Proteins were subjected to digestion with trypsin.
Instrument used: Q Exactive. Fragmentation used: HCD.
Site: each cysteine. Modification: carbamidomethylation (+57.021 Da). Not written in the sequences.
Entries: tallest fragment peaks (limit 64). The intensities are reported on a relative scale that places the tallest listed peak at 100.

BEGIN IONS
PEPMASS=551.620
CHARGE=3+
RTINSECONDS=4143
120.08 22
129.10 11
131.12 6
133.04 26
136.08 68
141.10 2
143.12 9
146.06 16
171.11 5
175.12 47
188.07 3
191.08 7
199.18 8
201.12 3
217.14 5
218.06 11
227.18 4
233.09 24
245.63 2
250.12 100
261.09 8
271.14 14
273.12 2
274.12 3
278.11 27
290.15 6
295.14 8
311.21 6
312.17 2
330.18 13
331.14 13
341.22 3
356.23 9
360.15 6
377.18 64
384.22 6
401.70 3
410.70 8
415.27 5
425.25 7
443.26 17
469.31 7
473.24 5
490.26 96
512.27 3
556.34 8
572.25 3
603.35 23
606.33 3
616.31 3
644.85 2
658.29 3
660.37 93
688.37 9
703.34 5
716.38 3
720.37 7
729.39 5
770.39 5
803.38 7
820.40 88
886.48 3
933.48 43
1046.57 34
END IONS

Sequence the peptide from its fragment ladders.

Precursor (3+) at m/z 551.620: neutral mass 1651.838 Da.

With water plus a proton (19.018) as the starting point, the y ladder from the C-terminus reads:
y1 175.12: +156.10 = R
y2 290.15: +115.03 = D
y3 377.18: +87.03 = S
y4 490.26: +113.08 = L/I
y5 603.35: +113.09 = L/I
y6 660.37: +57.02 = G
y7 820.40: +160.03 = C(+57.02)
y8 933.48: +113.08 = L/I
y9 1046.57: +113.09 = L/I
Remainder from the last y ion to MH+: 606.28 = a stretch of undetermined residues

b series (read from the N-terminus; start 1.007, a proton):
b2 278.11: +277.10 = a gap that may be N + Y (this step gives no order)
b(n) 720.37: +442.26 = a stretch of undetermined residues

b 278.11 plus y 1046.57 differs from the neutral mass plus two protons by 329.17 = a stretch of undetermined residues

Putting the steps together: {277.10}{329.17}LLCGLLSDR. This is not a full sequence. I and L are not distinguished.

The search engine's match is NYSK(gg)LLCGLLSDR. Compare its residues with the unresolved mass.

277.10: NY, 277.106 by calculation
329.17: SK(gg), 329.170 by calculation
The whole peptide comes to 1651.835 Da, against 1651.838 measured.

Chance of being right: 0.99
Ion assignments:
- imm(C(cam)), 133.04
- imm(Y), 136.08
- internal GL-CO, 143.12
- internal GL, 171.11
- y1, 175.12
- internal LL-CO, 199.18
- internal LS, 201.12
- internal CG, 218.06
- internal LL, 227.18
- y4^2, 245.63
- a2, 250.12
- b2-NH3, 261.09
- y2-NH3, 273.12
- internal LC, 274.12
- b2, 278.11
- y2, 290.15
- b4-H2O^2, 295.14
- internal SK(gg)-H2O, 312.17
- internal SK(gg), 330.18
- internal LCG, 331.14
- internal K(gg)L, 356.23
- y3-NH3, 360.15
- y3, 377.18
- y7-H2O^2, 401.70
- y7^2, 410.70
- internal SK(gg)L-H2O, 425.25
- internal SK(gg)L, 443.26
- internal K(gg)LL, 469.31
- y4-NH3, 473.24
- y4, 490.26
- internal SK(gg)LL, 556.34
- y5, 603.35
- internal YSK(gg)L, 606.33
- y10^2, 644.85
- y6, 660.37
- y11^2, 688.37
- b5-NH3, 703.34
- b5, 720.37
- y7-NH3, 803.38
- y7, 820.40
- y8, 933.48
- y9, 1046.57